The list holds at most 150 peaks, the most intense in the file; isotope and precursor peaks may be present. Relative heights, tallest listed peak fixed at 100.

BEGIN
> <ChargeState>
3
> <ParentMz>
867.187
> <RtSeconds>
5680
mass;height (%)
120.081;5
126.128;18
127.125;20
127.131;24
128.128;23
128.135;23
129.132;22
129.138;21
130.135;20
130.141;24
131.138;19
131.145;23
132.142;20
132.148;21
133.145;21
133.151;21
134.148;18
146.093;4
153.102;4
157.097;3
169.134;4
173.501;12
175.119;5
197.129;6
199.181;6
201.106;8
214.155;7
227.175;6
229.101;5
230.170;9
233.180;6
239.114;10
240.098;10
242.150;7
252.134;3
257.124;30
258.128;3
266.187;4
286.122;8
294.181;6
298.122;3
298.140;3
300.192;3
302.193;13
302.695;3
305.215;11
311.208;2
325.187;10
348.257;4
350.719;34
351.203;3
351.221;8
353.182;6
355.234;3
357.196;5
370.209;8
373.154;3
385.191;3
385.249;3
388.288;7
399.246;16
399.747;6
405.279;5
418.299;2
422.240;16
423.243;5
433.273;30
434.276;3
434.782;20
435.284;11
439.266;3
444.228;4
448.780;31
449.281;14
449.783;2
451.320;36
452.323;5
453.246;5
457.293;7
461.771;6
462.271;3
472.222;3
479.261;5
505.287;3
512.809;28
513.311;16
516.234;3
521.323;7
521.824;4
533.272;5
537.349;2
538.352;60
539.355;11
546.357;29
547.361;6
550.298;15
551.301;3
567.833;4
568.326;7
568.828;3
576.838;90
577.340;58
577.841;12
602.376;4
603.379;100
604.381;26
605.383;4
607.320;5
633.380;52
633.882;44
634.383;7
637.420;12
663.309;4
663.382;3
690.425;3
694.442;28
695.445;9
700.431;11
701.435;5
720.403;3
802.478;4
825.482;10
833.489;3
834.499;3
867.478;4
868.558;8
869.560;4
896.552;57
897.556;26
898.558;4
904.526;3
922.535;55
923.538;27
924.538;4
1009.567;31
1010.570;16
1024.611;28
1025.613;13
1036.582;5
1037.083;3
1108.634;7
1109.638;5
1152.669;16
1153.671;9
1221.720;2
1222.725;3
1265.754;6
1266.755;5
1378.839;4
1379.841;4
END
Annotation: reporter at 126.13 | reporter at 127.13 | reporter at 127.13 | reporter at 128.13 | reporter at 128.14 | reporter at 129.13 | reporter at 129.14 | reporter at 130.14 | reporter at 130.14 | reporter at 131.14 | reporter at 131.15 | reporter at 132.14 | reporter at 132.15 | reporter at 133.15 | reporter at 133.15 | reporter at 134.15 | internal GV at 157.10 | internal PV-CO at 169.13 | internal PV at 197.13 | internal II-CO at 199.18 | internal PM-CO at 201.11 | internal QI-CO at 214.16 | internal II at 227.18 | internal PM at 229.10 | internal QI at 242.15 | internal GPP at 252.13 | internal QQ at 257.12 | internal QQ isotope at 258.13 | internal PMG at 286.12 | internal PPV at 294.18 | internal LVS at 300.19 | whole tag at 305.22 | internal PVQ at 325.19 | internal GPPV at 351.20 | internal QII at 355.23 | internal QQI at 370.21 | internal SPMG at 373.15 | internal PMGV at 385.19 | a1 at 405.28 | internal PPVQ at 422.24 | internal PPVQ isotope at 423.24 | b1 at 433.27 | b1 isotope at 434.28 | y1 at 451.32 | y1 isotope at 452.32 | internal PVQQ at 453.25 | y6++ at 461.77 | y6++ isotope at 462.27 | internal PMGVS at 472.22 | y7++ at 505.29 | y2-NH3 at 521.32 | y2 at 538.35 | y2 isotope at 539.36 | b2 at 546.36 | b2 isotope at 547.36 | internal PPVQQ at 550.30 | internal PPVQQ isotope at 551.30 | b3 at 603.38 | b3 isotope at 604.38 | b3 2nd isotope at 605.38 | y3 at 637.42 | internal PPVQQI at 663.38 | y4 at 694.44 | y4 isotope at 695.45 | b4 at 700.43 | b4 isotope at 701.44 | y5 at 825.48 | a6 at 868.56 | a6 isotope at 869.56 | b6 at 896.55 | b6 isotope at 897.56 | b6 2nd isotope at 898.56 | y6-H2O at 904.53 | y6 at 922.54 | y6 isotope at 923.54 | y6 2nd isotope at 924.54 | y7 at 1009.57 | y7 isotope at 1010.57 | b7 at 1024.61 | b7 isotope at 1025.61 | y8 at 1108.63 | y8 isotope at 1109.64 | b8 at 1152.67 | b8 isotope at 1153.67 | y9 at 1221.72 | y9 isotope at 1222.73 | b9 at 1265.75 | b9 isotope at 1266.76 | b10 at 1378.84 | b10 isotope at 1379.84
Likeliest peptide: (+304.21)-QLGPPVQQIILVSPMGVSK(+304.21)
Estimated probability: 0.99
Mods: a TMTpro tag on the N-terminus and a TMTpro tag on K19
Monoisotopic mass: 2598.5428 Da
Protein: General vesicular transport factor p115 (Uso1, P41542)
Neutral mass: 2598.539 Da
Stretches of unproven order: P5-V6

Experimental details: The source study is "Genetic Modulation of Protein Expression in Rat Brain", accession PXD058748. Sample origin: Rattus norvegicus. Sample details: material: whole brain. Digestion protease: trypsin. Recorded with HCD fragmentation (instrument: Orbitrap Fusion).